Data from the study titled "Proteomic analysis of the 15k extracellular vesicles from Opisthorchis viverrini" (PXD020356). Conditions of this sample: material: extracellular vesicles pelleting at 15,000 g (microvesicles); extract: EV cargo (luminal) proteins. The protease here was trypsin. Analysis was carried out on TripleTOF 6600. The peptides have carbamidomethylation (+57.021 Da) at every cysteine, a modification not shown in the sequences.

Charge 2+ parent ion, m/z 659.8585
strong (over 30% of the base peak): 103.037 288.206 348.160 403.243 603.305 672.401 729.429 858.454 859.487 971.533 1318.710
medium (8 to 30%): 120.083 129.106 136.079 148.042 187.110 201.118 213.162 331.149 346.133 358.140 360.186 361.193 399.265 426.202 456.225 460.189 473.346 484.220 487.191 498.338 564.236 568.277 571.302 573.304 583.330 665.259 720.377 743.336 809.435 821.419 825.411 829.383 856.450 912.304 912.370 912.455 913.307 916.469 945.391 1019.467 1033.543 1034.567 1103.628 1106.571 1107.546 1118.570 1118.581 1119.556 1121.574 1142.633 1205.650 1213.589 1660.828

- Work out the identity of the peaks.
  y2 +LR at 288.206; y6 at 672.401; y7 +G at 729.429; y8 +E at 858.454; y9 +I at 971.533; y10 +M(ox) at 1118.581; y11^2 +S at 603.305; b3 +ISM(ox) at 348.160; b9 at 916.469

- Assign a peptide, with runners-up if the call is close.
  ISM(ox)IEGGLVDLR
Assignment confidence: confident